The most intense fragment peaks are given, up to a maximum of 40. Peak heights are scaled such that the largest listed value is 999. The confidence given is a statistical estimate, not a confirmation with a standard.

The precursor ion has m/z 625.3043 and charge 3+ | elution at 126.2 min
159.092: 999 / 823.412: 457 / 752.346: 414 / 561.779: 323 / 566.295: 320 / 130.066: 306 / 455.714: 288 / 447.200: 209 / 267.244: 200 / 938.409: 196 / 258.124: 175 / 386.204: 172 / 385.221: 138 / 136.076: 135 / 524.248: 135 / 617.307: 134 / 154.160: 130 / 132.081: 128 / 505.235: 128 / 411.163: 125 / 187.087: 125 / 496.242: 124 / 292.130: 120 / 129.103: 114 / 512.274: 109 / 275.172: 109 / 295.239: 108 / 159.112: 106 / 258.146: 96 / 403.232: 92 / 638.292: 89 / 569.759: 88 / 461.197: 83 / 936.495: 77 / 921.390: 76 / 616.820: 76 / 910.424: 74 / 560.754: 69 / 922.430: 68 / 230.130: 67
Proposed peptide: ASDHINNWLAWYQQK
Reliability: 99%
Elemental formula: C86H120N24O24
Precursor mass error: +0.2 ppm
Share of listed intensity explained: 55%
Labelled peaks:
y1-H2O	129.103
immonium Y	136.076
immonium W	159.092
internal AW-CO	230.130
internal AW	258.124
y2-NH3	258.146
y2	275.172
internal YQ	292.130
y3-H2O	385.221
y3-NH3	386.204
y3	403.232
b4	411.163
b8-NH3++	461.197
b5	524.248
y4	566.295
b6	638.292
y6	823.412
a8	910.424
b8-NH3	921.390
y7	936.495
b8	938.409

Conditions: The proteins were cleaved with trypsin. These are HCD spectra acquired on Q Exactive HF.